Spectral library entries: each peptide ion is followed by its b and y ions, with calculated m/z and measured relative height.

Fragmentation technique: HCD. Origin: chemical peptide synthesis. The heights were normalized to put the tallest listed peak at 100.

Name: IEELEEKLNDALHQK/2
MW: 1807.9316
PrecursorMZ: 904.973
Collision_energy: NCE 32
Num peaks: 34
147.113 4 y1
243.134 85 b2
275.171 29 y2
372.177 100 b3
412.230 62 y3
485.261 20 b4
525.314 16 y4
533.804 4 y9++
596.352 33 y5
598.325 7 y10++
607.301 1 b10++
614.303 14 b5
662.846 9 y11++
711.378 16 y6
719.388 22 y12++
743.346 11 b6
767.891 12 b13++
783.910 29 y13++
825.421 36 y7
831.920 23 b14++
848.431 18 y14++
871.441 7 b7
938.505 48 y8
984.525 14 b8
1066.600 31 y9
1098.568 5 b9
1195.643 31 y10
1213.595 11 b10
1284.632 6 b11
1324.686 25 y11
1397.716 13 b12
1437.770 8 y12
1534.775 14 b13
1566.812 7 y13

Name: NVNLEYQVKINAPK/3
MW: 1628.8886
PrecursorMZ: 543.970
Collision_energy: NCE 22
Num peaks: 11
214.119 27 b2
244.166 2 y2
328.162 3 b3
441.246 1 b4
530.811 6 y9++
542.330 1 y5
544.790 9 b9++
595.332 10 y10++
651.874 14 y11++
708.896 100 y12++
758.430 3 y13++

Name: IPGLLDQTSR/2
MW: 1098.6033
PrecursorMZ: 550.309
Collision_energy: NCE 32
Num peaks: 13
175.119 5 y1
211.144 4 b2
262.151 1 y2
268.166 16 b3
363.199 3 y3
381.250 6 b4
491.257 11 y4
493.767 100 y9++
606.284 20 y5
719.368 22 y6
832.452 8 y7
889.474 34 y8
986.527 14 y9

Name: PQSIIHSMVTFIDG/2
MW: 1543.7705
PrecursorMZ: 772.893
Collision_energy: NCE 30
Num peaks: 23
191.066 24 y2
226.119 44 b2
304.150 29 y3
313.151 16 b3
382.208 20 b7++
426.235 13 b4
447.729 38 b8++
451.219 7 y4
497.263 69 b9++
547.787 100 b10++
621.321 49 b11++
651.335 7 y6
676.378 27 b6
677.863 4 b12++
735.376 11 b13++
763.410 18 b7
894.450 27 b8
993.519 49 b9
1006.466 7 y9
1094.566 38 b10
1241.635 47 b11
1319.666 9 y12
1354.719 4 b12

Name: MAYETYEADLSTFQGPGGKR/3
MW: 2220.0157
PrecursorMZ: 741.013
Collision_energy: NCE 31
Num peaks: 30
175.119 27 y1
203.085 100 b2
257.658 5 y5++
286.169 9 y6++
360.235 3 y3
366.148 46 b3
423.733 8 y8++
474.257 5 y9++
495.191 13 b4
514.310 33 y5
517.773 13 y10++
571.331 84 y6
574.315 12 y11++
631.828 14 y12++
667.347 43 y13++
699.390 49 y7
731.868 41 y14++
813.400 57 y15++
846.458 49 y8
863.923 87 y16++
928.445 68 y17++
947.506 48 y9
1009.976 49 y18++
1034.538 88 y10
1045.495 24 y19++
1074.408 4 b9
1147.622 35 y11
1262.649 32 y12
1333.686 30 y13
1462.729 9 y14

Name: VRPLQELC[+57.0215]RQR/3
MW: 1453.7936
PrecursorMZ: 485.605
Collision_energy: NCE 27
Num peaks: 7
175.119 11 y1
256.177 11 b2
366.700 26 y5++
576.819 5 b9++
600.319 100 y9++
640.848 11 b10++
723.415 16 b6

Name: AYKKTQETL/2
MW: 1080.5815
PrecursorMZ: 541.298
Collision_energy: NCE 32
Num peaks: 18
132.102 38 y1
233.150 83 y2
235.108 33 b2
362.192 7 y3
363.203 4 b3
424.248 25 y7++
425.227 8 b7++
475.751 39 b8++
491.298 11 b4
505.779 34 y8++
591.298 5 y5
592.345 12 b5
719.393 59 y6
720.404 25 b6
847.488 100 y7
849.446 24 b7
950.494 11 b8
1010.552 10 y8

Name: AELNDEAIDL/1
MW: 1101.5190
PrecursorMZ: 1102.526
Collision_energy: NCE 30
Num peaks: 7
201.087 100 b2
247.129 18 y2
314.171 72 b3
428.214 35 b4
543.241 97 b5
672.284 41 b6
743.321 80 b7

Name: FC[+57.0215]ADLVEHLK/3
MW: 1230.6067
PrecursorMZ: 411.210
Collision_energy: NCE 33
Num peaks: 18
147.113 27 y1
199.132 4 y3++
260.197 45 y2
308.106 56 b2
313.187 7 y5++
369.729 11 y6++
379.143 10 b3
397.256 65 y3
427.243 7 y7++
462.761 6 y8++
494.170 49 b4
526.298 100 y4
542.776 7 y9++
607.254 8 b5
625.367 83 y5
738.451 36 y6
853.478 44 y7
924.515 11 y8

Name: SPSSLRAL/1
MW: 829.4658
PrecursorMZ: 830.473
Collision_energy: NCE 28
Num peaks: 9
185.092 7 b2
359.240 8 y3
472.240 14 b5
472.324 9 y4
559.356 9 y5
628.341 100 b6
646.388 18 y6
699.378 45 b7
743.441 8 y7

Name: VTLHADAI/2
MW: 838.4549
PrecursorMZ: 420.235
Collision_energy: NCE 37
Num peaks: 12
132.102 100 y1
201.123 20 b2
203.139 16 y2
319.169 3 b6++
389.203 1 y4
451.266 27 b4
522.303 16 b5
526.262 32 y5
637.330 55 b6
639.346 4 y6
708.367 5 b7
740.394 6 y7

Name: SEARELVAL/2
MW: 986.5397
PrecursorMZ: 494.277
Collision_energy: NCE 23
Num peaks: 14
132.102 46 y1
203.139 91 y2
217.082 7 b2
302.207 5 y3
343.677 8 b6++
393.211 18 b7++
428.730 22 b8++
444.220 2 b4
573.263 2 b5
686.347 23 b6
700.435 1 y6
771.472 8 y7
785.415 100 b7
856.452 52 b8

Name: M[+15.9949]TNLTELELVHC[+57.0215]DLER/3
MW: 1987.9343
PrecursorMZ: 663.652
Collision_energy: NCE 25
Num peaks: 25
175.119 5 y1
249.090 41 b2
363.133 11 b3
415.185 11 y6++
417.246 4 y3
464.719 5 y7++
476.217 13 b4
521.261 7 y8++
532.273 2 y4
577.265 3 b5
585.782 10 y9++
642.324 68 y10++
649.326 1 b11++
692.303 9 y5
706.846 33 y11++
757.369 100 y12++
813.911 43 y13++
819.392 1 b7
829.362 21 y6
870.933 81 y14++
921.457 20 y15++
928.431 8 y7
948.434 2 b8
1041.515 5 y8
1170.557 2 y9

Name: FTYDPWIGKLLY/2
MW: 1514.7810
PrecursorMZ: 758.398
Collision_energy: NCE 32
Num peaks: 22
182.081 36 y1
249.123 100 b2
295.165 28 y2
408.249 3 y3
412.187 4 b3
495.295 45 y8++
527.214 39 b4
536.344 15 y4
593.366 66 y5
611.319 4 b10++
624.266 6 b5
706.450 35 y6
810.346 9 b6
892.529 16 y7
980.451 9 b8
989.582 84 y8
1104.609 11 y9
1108.546 9 b9
1221.630 29 b10
1267.672 9 y10
1334.714 4 b11
1368.720 3 y11